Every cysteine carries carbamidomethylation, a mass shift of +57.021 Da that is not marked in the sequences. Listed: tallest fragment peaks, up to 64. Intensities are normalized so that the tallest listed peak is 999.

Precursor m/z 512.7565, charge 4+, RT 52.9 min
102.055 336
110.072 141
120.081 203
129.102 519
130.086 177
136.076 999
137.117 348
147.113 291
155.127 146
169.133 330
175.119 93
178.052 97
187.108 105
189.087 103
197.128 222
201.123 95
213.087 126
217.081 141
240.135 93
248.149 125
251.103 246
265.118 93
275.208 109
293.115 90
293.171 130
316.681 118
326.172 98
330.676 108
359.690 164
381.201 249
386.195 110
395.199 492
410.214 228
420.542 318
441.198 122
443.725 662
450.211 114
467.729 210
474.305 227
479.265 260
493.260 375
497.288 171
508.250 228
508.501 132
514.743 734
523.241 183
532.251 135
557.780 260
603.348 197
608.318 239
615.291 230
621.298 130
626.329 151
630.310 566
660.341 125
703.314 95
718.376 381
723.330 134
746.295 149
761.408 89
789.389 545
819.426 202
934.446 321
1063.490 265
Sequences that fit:
- RKPDYEPVEN[+0.9840]TDEAQKK (prob. 0.99)
Mods: deamidation on N10
Chemical formula: C87H138N24O33
Calculated mass: 2046.9858 Da
Precursor error: +5.4 ppm
Explained intensity: 74%
Bonds covered: 12 of 16
Protein match: ADP-ribosylation factor GTPase-activating protein 3 (ARFGAP3, Q9NP61)
Position in protein: 404-420
Species: Homo sapiens
Measured neutral mass: 2046.997 Da
Marked peaks:
102.055 336 imm(E)
110.072 141 ?
120.081 203 ?
129.102 519 y1-18
130.086 177 y1-17
136.076 999 imm(Y)
137.117 348 ?
147.113 291 y1
155.127 146 ?
169.133 330 PV-28 internal
175.119 93 ?
178.052 97 ?
187.108 105 ?
189.087 103 N[+0.9840]T-28 internal
197.128 222 PV internal
201.123 95 ?
213.087 126 PD internal
217.081 141 N[+0.9840]T internal
240.135 93 ?
248.149 125 ?
251.103 246 ?
265.118 93 YE-28 internal
275.208 109 y2
293.115 90 YE internal
293.171 130 y5-18^2
316.681 118 ?
326.172 98 EPV internal
330.676 108 b5^2
359.690 164 y6^2
381.201 249 ?
386.195 110 b6-18^2
395.199 492 b6^2
410.214 228 y7^2
420.542 318 y11^3
441.198 122 PVEN[+0.9840] internal
443.725 662 b7^2
450.211 114 ?
467.729 210 y8^2
474.305 227 y4
479.265 260 ?
493.260 375 b8^2
497.288 171 b4
508.250 228 p-18^4
508.501 132 p-17^4
514.743 734 ?
523.241 183 y9-18^2
532.251 135 y9^2
557.780 260 b9^2
603.348 197 y5
608.318 239 ?
615.291 230 b10^2
621.298 130 y11-18^2
626.329 151 ?
630.310 566 y11^2
660.341 125 b5
703.314 95 ?
718.376 381 y6
723.330 134 b12^2
746.295 149 ?
761.408 89 ?
789.389 545 b6
819.426 202 y7
934.446 321 y8
1063.490 265 y9

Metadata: Sampled organism(s): Homo sapiens. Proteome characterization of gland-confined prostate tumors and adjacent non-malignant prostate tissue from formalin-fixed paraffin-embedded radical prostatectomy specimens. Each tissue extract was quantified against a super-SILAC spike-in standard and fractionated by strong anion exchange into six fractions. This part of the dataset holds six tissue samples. Enzyme used for proteolysis: trypsin. Fragmentation method: HCD.